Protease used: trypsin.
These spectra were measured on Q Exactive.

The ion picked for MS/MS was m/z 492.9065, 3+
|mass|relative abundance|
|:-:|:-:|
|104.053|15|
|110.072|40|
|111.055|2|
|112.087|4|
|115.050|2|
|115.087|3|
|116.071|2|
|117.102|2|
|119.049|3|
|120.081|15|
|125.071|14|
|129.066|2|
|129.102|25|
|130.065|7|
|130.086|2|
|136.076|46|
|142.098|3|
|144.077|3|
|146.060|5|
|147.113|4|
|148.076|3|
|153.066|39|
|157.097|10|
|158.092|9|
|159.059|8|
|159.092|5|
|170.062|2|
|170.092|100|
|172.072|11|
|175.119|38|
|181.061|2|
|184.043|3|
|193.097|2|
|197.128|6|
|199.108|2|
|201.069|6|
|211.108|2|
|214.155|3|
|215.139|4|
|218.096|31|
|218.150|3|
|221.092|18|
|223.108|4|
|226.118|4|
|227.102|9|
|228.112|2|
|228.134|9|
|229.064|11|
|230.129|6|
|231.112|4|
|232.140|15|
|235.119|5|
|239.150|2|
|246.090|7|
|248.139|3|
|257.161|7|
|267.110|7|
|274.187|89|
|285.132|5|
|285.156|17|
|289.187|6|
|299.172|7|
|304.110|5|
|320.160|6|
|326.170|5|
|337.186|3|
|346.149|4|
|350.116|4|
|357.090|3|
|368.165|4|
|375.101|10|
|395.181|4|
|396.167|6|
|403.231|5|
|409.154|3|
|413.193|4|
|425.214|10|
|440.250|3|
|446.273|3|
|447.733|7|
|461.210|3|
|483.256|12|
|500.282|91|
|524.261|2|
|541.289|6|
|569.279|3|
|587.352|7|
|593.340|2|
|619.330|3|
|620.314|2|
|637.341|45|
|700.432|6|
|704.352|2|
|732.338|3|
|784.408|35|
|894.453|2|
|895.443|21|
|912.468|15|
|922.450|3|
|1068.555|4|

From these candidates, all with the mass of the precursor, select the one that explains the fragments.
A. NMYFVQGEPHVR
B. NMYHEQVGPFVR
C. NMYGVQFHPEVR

(C)
b and y ions matched to peaks: 6 for A, 5 for B and 10 for C.

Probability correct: 99%
Peak labels: 104.053 [imm M]; 110.072 [imm H]; 112.087 [imm R-NH3]; 120.081 [imm F]; 129.102 [int(GV-CO)]; 136.076 [imm Y]; 157.097 [int(GV)]; 158.092 [y1-NH3]; 175.119 [y1]; 193.097 [int(YG-CO)]; 199.108 [int(PE-CO)]; 218.096 [a2]; 221.092 [int(YG)]; 227.102 [int(PE)]; 228.134 [int(VQ)]; 229.064 [b2-NH3]; 235.119 [int(HP)]; 246.090 [b2]; 257.161 [y2-NH3]; 274.187 [y2]; 285.132 [int(FH)]; 285.156 [int(GVQ)]; 320.160 [int(YGV)]; 326.170 [int(PEV)]; 403.231 [y3]; 409.154 [b3]; 413.193 [int(QFH)]; 447.733 [y7-H2O++]; 483.256 [y4-NH3]; 500.282 [y4]; 619.330 [y5-H2O]; 620.314 [y5-NH3]; 637.341 [y5]; 784.408 [y6]; 894.453 [y7-H2O]; 895.443 [y7-NH3]; 912.468 [y7]; 1068.555 [y9]